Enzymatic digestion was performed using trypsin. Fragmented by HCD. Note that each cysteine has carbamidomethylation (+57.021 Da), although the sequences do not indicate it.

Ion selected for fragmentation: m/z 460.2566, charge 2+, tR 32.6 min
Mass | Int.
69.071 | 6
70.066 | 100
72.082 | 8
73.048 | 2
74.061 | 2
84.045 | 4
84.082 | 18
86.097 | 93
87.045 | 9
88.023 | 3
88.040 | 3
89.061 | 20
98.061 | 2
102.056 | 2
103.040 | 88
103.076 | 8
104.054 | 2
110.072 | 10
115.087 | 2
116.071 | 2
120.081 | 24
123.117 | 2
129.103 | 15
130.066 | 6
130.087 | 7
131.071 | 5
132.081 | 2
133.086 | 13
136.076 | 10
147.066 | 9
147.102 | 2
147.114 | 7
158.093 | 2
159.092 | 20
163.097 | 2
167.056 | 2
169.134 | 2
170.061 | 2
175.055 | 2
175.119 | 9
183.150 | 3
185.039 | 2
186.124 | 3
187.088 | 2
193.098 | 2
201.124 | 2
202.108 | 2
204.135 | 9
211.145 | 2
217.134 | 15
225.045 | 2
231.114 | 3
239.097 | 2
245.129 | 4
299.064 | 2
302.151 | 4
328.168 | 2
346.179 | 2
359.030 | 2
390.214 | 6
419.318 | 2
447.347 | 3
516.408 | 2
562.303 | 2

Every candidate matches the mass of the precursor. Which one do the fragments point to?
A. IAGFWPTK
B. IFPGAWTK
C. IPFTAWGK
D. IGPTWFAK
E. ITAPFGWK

C, which is IPFTAWGK. Matched ions (b and y): 1 for A, 2 for B, 5 for C, 1 for D and 2 for E.

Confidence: 0.95
Assigned peaks:
y1: 147.11
y2: 204.14
y3: 390.21
y5: 562.30
b2: 211.15
y1-H2O: 129.10
y1-NH3: 130.09
y2-H2O: 186.12
y6-H2O++: 346.18
a2: 183.15
PF-CO internal: 217.13
PF internal: 245.13
immonium P: 70.07
immonium T: 74.06
immonium K-NH3: 84.08
immonium L/I: 86.10
immonium F: 120.08
immonium W: 159.09